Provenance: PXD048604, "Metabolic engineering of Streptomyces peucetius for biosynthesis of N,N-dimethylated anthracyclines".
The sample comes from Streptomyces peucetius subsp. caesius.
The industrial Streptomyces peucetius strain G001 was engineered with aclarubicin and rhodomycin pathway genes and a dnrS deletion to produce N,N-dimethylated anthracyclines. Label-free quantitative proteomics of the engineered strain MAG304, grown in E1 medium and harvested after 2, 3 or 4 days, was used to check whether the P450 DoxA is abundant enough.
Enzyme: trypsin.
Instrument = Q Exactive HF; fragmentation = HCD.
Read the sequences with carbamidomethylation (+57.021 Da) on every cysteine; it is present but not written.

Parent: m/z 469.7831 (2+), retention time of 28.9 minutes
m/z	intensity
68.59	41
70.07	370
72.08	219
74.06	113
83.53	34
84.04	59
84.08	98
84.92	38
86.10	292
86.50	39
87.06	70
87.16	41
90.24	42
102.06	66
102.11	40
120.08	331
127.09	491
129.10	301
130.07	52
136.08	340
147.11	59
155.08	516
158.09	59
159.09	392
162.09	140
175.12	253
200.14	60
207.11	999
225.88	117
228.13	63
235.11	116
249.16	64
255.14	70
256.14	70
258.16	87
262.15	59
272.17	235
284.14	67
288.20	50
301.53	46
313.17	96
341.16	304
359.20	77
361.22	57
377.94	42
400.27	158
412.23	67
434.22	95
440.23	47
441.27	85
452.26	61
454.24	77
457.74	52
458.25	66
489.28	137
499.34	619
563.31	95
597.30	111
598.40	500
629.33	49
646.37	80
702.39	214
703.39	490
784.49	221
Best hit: GPWVVKPR, 99%
PTMs: none | Chemical formula: C45H71N13O9 | Calculated monoisotopic mass: 937.5498 Da | Mass error: +2.0 ppm | Explained intensity: 47% | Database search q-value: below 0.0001 | Precursor neutral mass: 937.552 Da
Marked peaks: 70.07 imm(P), 72.08 imm(V), 84.08 imm(K-NH3), 127.09 a2, 155.08 b2, 158.09 y1-NH3, 159.09 imm(W), 175.12 y1, 255.14 y2-NH3, 256.14 internal PW-CO, 272.17 y2, 284.14 internal PW, 313.17 a3, 341.16 b3, 400.27 y3, 412.23 a4, 440.23 b4, 441.27 y7++, 499.34 y4, 598.40 y5, 784.49 y6